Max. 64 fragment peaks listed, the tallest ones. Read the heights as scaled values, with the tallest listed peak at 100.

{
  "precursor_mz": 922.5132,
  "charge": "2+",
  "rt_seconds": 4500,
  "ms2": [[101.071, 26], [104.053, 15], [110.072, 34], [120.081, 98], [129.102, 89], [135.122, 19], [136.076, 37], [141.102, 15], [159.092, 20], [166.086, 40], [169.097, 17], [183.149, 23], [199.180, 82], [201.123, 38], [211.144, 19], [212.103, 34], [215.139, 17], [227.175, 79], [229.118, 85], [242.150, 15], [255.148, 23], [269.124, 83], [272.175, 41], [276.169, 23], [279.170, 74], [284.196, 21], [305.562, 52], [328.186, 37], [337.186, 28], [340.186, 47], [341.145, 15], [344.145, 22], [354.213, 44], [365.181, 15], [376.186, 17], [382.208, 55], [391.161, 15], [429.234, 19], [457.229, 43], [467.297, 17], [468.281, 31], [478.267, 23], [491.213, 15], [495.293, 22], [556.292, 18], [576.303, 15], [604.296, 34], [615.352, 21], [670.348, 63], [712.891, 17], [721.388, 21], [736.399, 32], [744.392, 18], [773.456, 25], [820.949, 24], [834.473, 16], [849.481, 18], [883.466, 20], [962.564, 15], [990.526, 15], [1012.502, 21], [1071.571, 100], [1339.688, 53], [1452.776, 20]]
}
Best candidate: LDVEFKPLEPNGILLF
Confidence: confident, 99%
Modified residues: none
Chemical formula: C89H138N18O24
Backbone bonds with an ion: 9 of 15
Protein's organism: Mus musculus
Observed mass: 1843.012 Da
Interpreted peaks: imm F = 120.081, y1 = 166.086, a2 = 201.123, b2 = 229.118, internal PNG = 269.124, y2 = 279.170, internal GIL = 284.196, b3 = 328.186, internal PLE = 340.186, internal EPN = 341.145, internal DVE = 344.145, internal VEF = 376.186, internal PNGI = 382.208, a4 = 429.234, b4 = 457.229, internal KPLE = 468.281, internal DVEF = 491.213, internal PNGIL = 495.293, b10-NH3(2+) = 576.303, b5 = 604.296, b12(2+) = 670.348, y7 = 773.456, b9 = 1071.571, b12 = 1339.688, b13 = 1452.776

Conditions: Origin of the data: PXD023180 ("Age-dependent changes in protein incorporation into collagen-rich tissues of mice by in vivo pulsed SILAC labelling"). In terms of species, the sample is from Mus musculus. Sample details: treatment: pulsed SILAC heavy lysine diet. Digest: trypsin. The fragments were produced by HCD.